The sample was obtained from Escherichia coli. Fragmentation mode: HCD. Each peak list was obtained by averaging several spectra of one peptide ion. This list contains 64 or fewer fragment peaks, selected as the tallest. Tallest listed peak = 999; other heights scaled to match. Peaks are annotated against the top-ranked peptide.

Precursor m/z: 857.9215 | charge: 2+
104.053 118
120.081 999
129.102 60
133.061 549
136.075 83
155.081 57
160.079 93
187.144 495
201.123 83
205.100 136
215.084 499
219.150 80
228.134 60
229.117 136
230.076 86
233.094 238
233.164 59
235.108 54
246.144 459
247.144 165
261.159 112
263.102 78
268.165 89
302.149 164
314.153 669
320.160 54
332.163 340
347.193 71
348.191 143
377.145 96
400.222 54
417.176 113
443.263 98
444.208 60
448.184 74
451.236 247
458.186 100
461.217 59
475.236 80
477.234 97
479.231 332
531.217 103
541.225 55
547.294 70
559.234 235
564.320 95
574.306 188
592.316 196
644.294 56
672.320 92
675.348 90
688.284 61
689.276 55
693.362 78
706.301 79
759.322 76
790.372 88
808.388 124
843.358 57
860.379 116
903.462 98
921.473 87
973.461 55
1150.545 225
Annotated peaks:
104.053 → Imm-M
120.081 → Imm-F
133.061 → y1
201.123 → int TV
205.100 → a2
215.084 → b2-H2O
219.150 → int VF-CO
228.134 → y2-H2O
229.117 → y2-NH3
230.076 → int ND
233.094 → b2
233.164 → int FI-CO
235.108 → int DF-CO
246.144 → y2
247.144 → int VF
261.159 → int FI
263.102 → int DF
302.149 → int FAT-H2O
314.153 → b3-H2O
320.160 → int FAT
332.163 → b3
347.193 → y3
348.191 → int TVF
377.145 → int NDF
400.222 → y4-H2O
444.208 → int TDLN
448.184 → int NDFA
451.236 → a4
458.186 → int DLND
461.217 → b4-H2O
477.234 → int FITD
479.231 → b4
564.320 → a5
574.306 → b5-H2O
592.316 → b5
675.348 → b6-H2O
693.362 → b6
790.372 → b7-H2O
808.388 → b7
903.462 → b8-H2O
921.473 → b8
1150.545 → b10
Proposed peptides:
#1 MTVFITDLNDFATIN | 99%
Mods: none
Molecular formula: C77H119N17O25S
Calculated monoisotopic mass: 1713.8284 Da
Matched intensity: 77%
Source protein: Putative reactive intermediate deaminase TdcF (tdcF, P0AGL2)
Location: 74-88
Species: Escherichia coli